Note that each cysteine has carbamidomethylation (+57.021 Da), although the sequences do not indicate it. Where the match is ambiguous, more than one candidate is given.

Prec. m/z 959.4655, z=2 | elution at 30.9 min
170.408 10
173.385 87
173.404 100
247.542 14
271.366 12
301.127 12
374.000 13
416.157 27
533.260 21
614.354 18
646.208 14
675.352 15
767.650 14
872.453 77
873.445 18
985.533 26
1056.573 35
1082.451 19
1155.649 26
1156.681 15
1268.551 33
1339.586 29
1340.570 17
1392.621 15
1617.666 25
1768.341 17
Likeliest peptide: ETACDSVVAIGGGSPIDAAK
P(correct): 90%
Not ruled out: none in contention
Theoretical neutral mass: 1916.9150 Da | Bond coverage: 5 of 19 | Protein match: 1,3-propanediol dehydrogenase (dhaT, A0A0D8FV32) | Location: 113-132 | Observed mass: 1916.916 Da
Ion assignments: 614.354 y6; 872.453 y10; 985.533 y11; 1056.573 y12; 1155.649 y13

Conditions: The biological source of the sample is Ferrimicrobium acidiphilum DSM 19497. Recorded for this sample: run type: fraction series; strain: DSM 19497; material: cells; fraction: basic reverse phase fraction 07. Proteins were cut into peptides with trypsin. Measured on Orbitrap Fusion (HCD).